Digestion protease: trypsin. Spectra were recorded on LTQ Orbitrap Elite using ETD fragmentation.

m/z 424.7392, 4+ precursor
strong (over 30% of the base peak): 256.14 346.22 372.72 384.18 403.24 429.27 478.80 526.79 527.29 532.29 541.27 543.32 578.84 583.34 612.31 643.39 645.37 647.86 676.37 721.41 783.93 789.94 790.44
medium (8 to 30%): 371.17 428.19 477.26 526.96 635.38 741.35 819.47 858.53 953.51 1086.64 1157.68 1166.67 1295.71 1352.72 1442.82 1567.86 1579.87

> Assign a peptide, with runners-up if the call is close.
1. THDGLAEVLVLEGSKK - 99%

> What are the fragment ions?
c15++ = 783.93, z15++ iso1 = 790.44, c5 = 541.27, z8++ = 429.27, z11++ = 578.84, z15+++ iso1 = 527.29, z5 = 532.29, c6 = 612.31, z10++ = 543.32, c2 = 256.14, z15++ = 789.94, c13++ = 676.37, c12++ = 647.86, c10++ = 526.79, z9++ = 478.80, c11++ = 583.34, z3 = 346.22, z14++ = 721.41, z6 = 645.37, z4 = 403.24, z7++ = 372.72, c9 = 953.51, z15+++ = 526.96, c7 = 741.35, z11+H = 1157.68, z14+H = 1442.82, z8+H = 858.53, c4 = 428.19, z10+H = 1086.64, z12++ = 635.38, z15+H = 1579.87, c3 = 371.17, c9++ = 477.26

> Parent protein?
APC membrane recruitment protein 2 (Amer2, Q8CCJ4), residues 100 to 115.

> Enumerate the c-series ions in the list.
c2, c3, c4, c5, c6, c7, c9, c10, c11, c12, c13 and c15.

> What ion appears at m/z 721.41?
The ion observed at m/z 721.41 is z14++. It represents the last 14 residues (DGLAEVLVLEGSKK), charge 2+.